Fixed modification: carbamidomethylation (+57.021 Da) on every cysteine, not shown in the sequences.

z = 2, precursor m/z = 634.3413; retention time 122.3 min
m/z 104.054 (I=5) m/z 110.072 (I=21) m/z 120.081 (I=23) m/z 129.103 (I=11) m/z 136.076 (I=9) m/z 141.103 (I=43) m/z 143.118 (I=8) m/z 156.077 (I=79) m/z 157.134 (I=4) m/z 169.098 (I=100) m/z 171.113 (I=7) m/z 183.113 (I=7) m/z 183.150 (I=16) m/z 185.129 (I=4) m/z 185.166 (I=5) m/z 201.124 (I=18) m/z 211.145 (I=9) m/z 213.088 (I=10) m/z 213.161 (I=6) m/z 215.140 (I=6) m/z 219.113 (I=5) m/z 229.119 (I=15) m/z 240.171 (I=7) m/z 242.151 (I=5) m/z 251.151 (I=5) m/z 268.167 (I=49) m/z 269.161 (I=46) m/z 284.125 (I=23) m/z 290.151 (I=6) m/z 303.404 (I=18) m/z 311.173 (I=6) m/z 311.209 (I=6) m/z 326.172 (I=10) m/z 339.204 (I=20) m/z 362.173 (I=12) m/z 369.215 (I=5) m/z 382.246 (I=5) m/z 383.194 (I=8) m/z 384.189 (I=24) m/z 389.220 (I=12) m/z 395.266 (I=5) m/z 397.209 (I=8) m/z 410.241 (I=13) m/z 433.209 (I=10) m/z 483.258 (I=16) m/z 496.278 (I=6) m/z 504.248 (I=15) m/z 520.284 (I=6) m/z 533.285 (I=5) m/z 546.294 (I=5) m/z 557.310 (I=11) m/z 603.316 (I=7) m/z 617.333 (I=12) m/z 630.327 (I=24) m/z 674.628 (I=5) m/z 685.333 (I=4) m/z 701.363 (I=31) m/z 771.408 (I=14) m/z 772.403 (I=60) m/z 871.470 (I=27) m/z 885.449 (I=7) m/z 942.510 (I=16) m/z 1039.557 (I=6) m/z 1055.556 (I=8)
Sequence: IDPAVAAFVDIH [confident]
Modifications: none | Monoisotopic mass: 1266.6608 Da | Precursor error: +5.7 ppm | Matched intensity: 79% | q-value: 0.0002 | Precursor neutral mass: 1266.668 Da | Peptide ends: one end was not made by the enzyme | Order not shown by the fragments: I1-D2
Marked peaks: imm(H) at 110.072 | imm(F) at 120.081 | internal-PA-CO at 141.103 | internal-AV-CO at 143.118 | y1 at 156.077 | internal-PA at 169.098 | internal-AV at 171.113 | a2 at 201.124 | internal-DP at 213.088 | internal-AF at 219.113 | b2 at 229.119 | internal-AVA at 242.151 | y2-H2O at 251.151 | internal-PAV at 268.167 | y2 at 269.161 | internal-DPA at 284.125 | internal-AAF at 290.151 | b3 at 326.172 | internal-PAVA at 339.204 | internal-FVD at 362.173 | a4 at 369.215 | internal-DPAV at 383.194 | y3 at 384.189 | internal-VAAF at 389.220 | b4 at 397.209 | internal-PAVAA at 410.241 | internal-AFVD at 433.209 | y4 at 483.258 | b5 at 496.278 | y10++ at 520.284 | internal-PAVAAF at 557.310 | y5 at 630.327 | y6 at 701.363 | y7 at 772.403 | y8 at 871.470 | y9 at 942.510 | y10 at 1039.557

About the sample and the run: Source organism: Drosophila melanogaster. Larvae grown on holidic food with light or isotope-labelled serine; total larval proteins reduced, alkylated, trypsin-digested, desalted on C18; LC-MS/MS on Q Exactive HF. The peptides result from digestion with trypsin. Fragmented using HCD.